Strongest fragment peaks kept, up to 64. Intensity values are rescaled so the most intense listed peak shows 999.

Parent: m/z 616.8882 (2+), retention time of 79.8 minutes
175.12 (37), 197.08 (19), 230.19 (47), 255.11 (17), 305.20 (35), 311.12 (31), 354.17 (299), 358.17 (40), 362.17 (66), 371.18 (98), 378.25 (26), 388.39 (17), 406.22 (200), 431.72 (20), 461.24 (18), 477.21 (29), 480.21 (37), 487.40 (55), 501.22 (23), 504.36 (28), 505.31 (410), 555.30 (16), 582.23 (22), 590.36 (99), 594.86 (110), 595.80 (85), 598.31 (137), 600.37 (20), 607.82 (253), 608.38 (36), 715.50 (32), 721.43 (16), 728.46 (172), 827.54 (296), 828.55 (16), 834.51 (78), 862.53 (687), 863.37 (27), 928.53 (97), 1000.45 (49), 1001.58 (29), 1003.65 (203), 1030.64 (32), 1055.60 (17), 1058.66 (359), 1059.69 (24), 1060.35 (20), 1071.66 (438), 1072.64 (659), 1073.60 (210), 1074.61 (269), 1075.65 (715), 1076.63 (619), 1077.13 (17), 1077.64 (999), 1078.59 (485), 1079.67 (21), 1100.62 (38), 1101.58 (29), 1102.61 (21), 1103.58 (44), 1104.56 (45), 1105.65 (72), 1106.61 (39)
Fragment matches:
y_1 +R 175.12
y_3 +PV 371.18
y_6 +LPF 728.46
y_7 +V 827.54
b_1 +(+304.21)-T 406.22
b_2 +V 505.31
b_4 +LP 715.50
b_5 +F 862.53
b_7 +PV 1058.66
y_3-NH3 354.17
y_4-NH3 501.22
y_5-NH3 598.31
b_2-H2O 487.40
b_3-H2O 600.37
a_1 378.25
a_3 590.36
a_5 834.51
a_7 1030.64
p-H2O^2+ 607.82
y_7 isotope 828.55
b_5 isotope 863.37
b_7 isotope 1059.69
Best candidate: (+304.21)-TVLPFPVR
Reliability: 99%
Not ruled out: -
Elemental formula: C53[13C]7H98N12[15N]2O13
Explained intensity: 37%
Bonds covered: 5 of 7
Neutral mass: 1231.762 Da

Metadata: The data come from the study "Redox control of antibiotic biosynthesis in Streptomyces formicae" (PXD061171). Species: Streptomyces formicae. Sample conditions: material: whole-cell biomass; medium: SFM agar; time: 5 days growth. The digest was prepared with trypsin. Instrument: Orbitrap Eclipse; fragmentation: CID. Low-resolution MS/MS; allow 0.5 m/z on fragment masses.